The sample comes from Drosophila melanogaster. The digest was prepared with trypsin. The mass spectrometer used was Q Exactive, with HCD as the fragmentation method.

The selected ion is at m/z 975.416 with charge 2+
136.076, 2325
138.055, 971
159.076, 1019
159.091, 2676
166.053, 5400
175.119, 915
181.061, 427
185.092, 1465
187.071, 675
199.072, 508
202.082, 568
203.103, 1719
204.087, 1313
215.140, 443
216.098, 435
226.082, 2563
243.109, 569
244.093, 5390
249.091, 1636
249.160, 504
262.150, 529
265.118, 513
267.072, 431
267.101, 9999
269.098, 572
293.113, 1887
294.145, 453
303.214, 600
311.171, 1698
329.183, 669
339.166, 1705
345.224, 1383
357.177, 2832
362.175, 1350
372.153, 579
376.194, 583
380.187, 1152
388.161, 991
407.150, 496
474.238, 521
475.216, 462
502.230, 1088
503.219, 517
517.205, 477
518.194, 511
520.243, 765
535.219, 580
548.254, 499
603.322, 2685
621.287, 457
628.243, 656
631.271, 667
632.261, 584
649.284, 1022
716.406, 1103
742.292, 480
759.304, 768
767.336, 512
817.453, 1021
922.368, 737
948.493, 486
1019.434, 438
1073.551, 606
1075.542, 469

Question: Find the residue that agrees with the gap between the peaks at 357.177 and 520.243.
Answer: The separation is 163.066, consistent with tyrosine (Y) at residue mass 163.063.

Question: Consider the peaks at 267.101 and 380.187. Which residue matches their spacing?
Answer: The step is 113.086; leucine or isoleucine (L/I) has residue mass 113.084 and matches it.

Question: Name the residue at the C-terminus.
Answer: Methionine, i.e. M.

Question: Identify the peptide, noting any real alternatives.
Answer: ENIYEYNQESNWLTM(+15.99)
Certainty: very strong, 99%

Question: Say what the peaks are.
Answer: 136.076 is imm Y | 159.091 is imm W | 166.053 is y1 | 202.082 is SN internal | 203.103 is y2-CH4SO | 215.140 is LT internal | 216.098 is a2 | 226.082 is b2-H2O | 243.109 is NQ internal | 244.093 is b2 | 249.091 is y2-H2O | 265.118 is YE-CO internal | 267.101 is y2 | 293.113 is YE internal | 329.183 is a3 | 339.166 is b3-H2O | 357.177 is b3 | 362.175 is y3-H2O | 372.153 is NQE internal | 380.187 is y3 | 388.161 is SNW internal | 502.230 is b4-H2O | 503.219 is b4-NH3 | 517.205 is ESNW internal | 520.243 is b4 | 535.219 is EYNQ internal | 548.254 is y4-H2O | 621.287 is a5 | 631.271 is b5-H2O | 632.261 is b5-NH3 | 649.284 is b5 | 767.336 is y6

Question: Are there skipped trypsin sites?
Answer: No.

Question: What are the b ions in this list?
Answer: b2, b3, b4 and b5.

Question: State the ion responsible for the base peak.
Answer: The ion y2 accounts for m/z 267.101: the last 2 residues (TM), charge 1+.